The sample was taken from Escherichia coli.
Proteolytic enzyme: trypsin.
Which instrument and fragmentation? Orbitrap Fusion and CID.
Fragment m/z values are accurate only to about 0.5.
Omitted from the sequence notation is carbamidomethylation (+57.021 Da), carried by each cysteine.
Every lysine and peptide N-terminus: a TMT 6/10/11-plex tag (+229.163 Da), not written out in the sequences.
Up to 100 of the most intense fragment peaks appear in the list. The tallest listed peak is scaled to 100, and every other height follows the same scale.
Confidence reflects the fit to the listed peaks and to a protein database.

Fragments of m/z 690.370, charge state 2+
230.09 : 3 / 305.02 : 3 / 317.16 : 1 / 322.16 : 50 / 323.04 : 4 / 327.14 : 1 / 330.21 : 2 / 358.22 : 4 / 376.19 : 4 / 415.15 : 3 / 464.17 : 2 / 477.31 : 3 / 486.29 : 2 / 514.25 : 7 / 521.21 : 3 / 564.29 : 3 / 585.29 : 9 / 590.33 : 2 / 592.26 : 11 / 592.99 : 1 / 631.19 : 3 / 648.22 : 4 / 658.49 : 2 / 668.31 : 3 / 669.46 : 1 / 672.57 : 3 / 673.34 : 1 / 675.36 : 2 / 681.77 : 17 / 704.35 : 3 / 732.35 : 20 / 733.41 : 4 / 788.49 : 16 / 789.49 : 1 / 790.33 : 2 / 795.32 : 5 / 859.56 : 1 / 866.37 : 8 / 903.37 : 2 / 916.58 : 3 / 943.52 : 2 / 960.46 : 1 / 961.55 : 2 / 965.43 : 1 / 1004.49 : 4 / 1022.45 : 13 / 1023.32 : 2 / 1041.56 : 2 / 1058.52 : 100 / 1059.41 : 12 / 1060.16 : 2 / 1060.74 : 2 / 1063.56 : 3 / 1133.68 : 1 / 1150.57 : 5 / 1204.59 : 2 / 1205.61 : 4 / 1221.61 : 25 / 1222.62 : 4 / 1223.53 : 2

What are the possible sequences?
QGVAFPNDFR, firm

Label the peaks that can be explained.
322.16 y2, 648.22 y5, 795.32 y6, 866.37 y7, 1022.45 y9, 358.22 b1, 415.15 b2, 514.25 b3, 585.29 b4, 732.35 b5, 1058.52 b8, 1205.61 b9, 305.02 y2-NH3, 631.19 y5-NH3, 1004.49 y9-H2O, 1041.56 b8-NH3, 704.35 a5, 733.41 b5 13C, 1023.32 y9 13C, 1059.41 b8 13C

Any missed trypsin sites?
It has none.

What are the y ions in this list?
y2, y5, y6, y7 and y9.

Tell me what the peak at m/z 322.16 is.
mz=322.16; ion=y2; description=the last 2 residues (FR), charge 1+